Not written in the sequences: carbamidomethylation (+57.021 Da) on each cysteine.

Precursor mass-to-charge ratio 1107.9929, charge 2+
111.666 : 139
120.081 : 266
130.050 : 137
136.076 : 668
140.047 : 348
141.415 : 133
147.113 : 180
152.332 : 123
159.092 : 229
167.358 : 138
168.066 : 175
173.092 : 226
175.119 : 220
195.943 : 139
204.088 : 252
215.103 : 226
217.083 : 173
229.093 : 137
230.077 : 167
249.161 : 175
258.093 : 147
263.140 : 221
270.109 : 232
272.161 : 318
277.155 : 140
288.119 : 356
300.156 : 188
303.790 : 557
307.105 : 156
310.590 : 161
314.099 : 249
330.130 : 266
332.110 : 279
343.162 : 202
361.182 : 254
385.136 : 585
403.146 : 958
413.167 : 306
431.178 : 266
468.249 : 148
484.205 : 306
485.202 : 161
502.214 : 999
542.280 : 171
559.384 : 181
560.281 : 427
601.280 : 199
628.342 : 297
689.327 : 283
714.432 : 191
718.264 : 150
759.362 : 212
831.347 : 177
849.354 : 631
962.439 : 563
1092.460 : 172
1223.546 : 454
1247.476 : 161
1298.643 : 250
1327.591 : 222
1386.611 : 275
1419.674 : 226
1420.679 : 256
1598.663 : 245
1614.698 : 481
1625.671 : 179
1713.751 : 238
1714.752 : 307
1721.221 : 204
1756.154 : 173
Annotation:
mz,ion
560.281,y5
689.327,y6
849.354,y7
962.439,y8
1223.546,y10
1386.611,y11
1614.698,y13
1713.751,y14
215.103,b2
330.130,b3
431.178,b4
502.214,b5
601.280,b6
831.347,y7-H2O
413.167,b4-H2O
484.205,b5-H2O
270.109,int(DTA-H2O)
272.161,int(TAV)
288.119,int(DTA)
314.099,int(DDT-H2O)
332.110,int(DDT)
403.146,int(DDTA)
120.081,imm. F
136.076,imm. Y
1714.752,y14 13C
Proposed sequence: VDDTAVNNYNFLCEHSGFI (prob. 99%)
Modifications: only the fixed ones; Calculated monoisotopic mass: 2213.9688 Da; Matched intensity: 51%; Bond coverage: 11 of 18; Protein: Vitelline membrane outer layer protein 1 homolog (LOC116292777, A0A6P8HLZ2); Measured neutral mass: 2213.971 Da; Specificity: one end was not made by the enzyme

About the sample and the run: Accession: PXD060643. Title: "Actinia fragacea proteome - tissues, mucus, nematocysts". Organism: Actinia fragacea. Recorded for this sample: extract: SDT buffer protein extract, trypsin digest. Cleavage enzyme: trypsin. Peptides were fragmented with HCD and the spectra were recorded on Q Exactive HF.